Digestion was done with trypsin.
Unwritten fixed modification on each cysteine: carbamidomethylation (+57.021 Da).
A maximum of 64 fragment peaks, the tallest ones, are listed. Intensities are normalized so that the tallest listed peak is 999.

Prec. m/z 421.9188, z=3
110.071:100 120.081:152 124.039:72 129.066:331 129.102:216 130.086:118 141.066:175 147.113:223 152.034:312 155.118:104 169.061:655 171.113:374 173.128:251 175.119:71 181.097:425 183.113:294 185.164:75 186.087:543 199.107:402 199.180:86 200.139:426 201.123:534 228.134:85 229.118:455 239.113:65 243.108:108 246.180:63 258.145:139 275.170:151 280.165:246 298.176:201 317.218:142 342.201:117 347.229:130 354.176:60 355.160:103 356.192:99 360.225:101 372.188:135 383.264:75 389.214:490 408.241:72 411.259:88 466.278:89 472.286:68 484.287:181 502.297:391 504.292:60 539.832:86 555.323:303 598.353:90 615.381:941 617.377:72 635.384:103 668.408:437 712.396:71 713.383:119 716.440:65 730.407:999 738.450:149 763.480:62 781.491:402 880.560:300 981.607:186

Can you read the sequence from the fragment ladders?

With a charge of 3+, the precursor at m/z 421.9188 amounts to 1262.735 Da as a neutral molecule.

y series, read from the C-terminus, beginning at water plus a proton (19.018):
y1 147.113: +128.095 = K
y2 246.180: +99.067 = V
y3 347.229: +101.049 = T
y4 484.287: +137.058 = H
y5 555.323: +71.036 = A
y6 668.408: +113.085 = L/I
y7 781.491: +113.083 = L/I
y8 880.560: +99.069 = V
y9 981.607: +101.047 = T
From the last y ion to the whole peptide (MH+): 282.13 = a stretch that the mass alone does not identify

Partial sequence: (282.13 Da)TVLLAHTVK. Any L could be I.

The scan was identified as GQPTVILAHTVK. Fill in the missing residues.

Gap 282.13 -> GQP (282.133)
The peptide's calculated mass is 1262.735 Da.

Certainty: almost certain, 99%
Assigned peaks: {"147.113": "y1+", "246.180": "y2+", "347.229": "y3+", "484.287": "y4+", "555.323": "y5+", "668.408": "y6+", "781.491": "y7+", "880.560": "y8+", "981.607": "y9+", "539.832": "y10++", "360.225": "y10+++", "186.087": "b2+", "129.102": "y1-H2O+", "130.086": "y1-NH3+", "466.278": "y4-H2O+", "763.480": "y7-H2O+", "169.061": "b2-NH3+", "280.165": "internal PTV-H2O", "298.176": "internal PTV", "411.259": "internal PTVI", "110.071": "imm(H)"}